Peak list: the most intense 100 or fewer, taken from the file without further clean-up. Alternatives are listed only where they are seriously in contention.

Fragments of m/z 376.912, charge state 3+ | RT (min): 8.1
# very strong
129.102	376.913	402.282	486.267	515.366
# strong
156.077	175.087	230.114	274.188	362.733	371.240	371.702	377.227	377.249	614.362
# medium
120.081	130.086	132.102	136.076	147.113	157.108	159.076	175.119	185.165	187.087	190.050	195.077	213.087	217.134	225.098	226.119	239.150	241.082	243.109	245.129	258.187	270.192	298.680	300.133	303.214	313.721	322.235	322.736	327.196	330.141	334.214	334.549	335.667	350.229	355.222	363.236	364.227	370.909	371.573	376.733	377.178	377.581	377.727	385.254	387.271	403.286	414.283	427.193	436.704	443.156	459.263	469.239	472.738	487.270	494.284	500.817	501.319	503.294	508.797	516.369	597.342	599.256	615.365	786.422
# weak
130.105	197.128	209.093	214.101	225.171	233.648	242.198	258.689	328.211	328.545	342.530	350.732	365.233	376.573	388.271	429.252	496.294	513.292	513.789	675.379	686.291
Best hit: RLTDKIVRK (99%)
Modifications: none; Calculated mass: 1127.7139 Da; Cleavages seen: 7 of 8; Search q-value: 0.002; From protein: Dimethyladenosine transferase 1, mitochondrial (TFB1M, Q8WVM0)
Marked peaks: 147.11 (y1), 303.21 (y2), 402.28 (y3), 515.37 (y4), 258.19 (y4(2+)), 322.24 (y5(2+)), 270.19 (b2), 371.24 (b3), 486.27 (b4), 614.36 (b5), 364.23 (b6(2+)), 129.10 (y1-H2O), 130.09 (y1-NH3), 385.25 (y3-NH3), 313.72 (y5-NH3(2+)), 469.24 (b4-NH3), 298.68 (b5-H2O(2+)), 355.22 (b6-H2O(2+)), 242.20 (a2), 370.91 (p-H2O(3+)), 376.91 (p(3+)), 130.11 (y1-H2O M+1), 258.69 (y4(2+) M+1), 322.74 (y5(2+) M+1), 377.25 (p(3+) M+1), 377.58 (p(3+) M+2), 403.29 (y3 M+1), 487.27 (b4 M+1), 516.37 (y4 M+1), 615.37 (b5 M+1)

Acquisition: The origin of the sample is Homo sapiens. Conditions of this sample: strain: LP-1; material: cell line MHC class I immunopeptides; extract: 35% acetonitrile C18 elution. Enzyme field: none; sample not digested. Fragmentation was carried out by HCD, with Q Exactive as the instrument.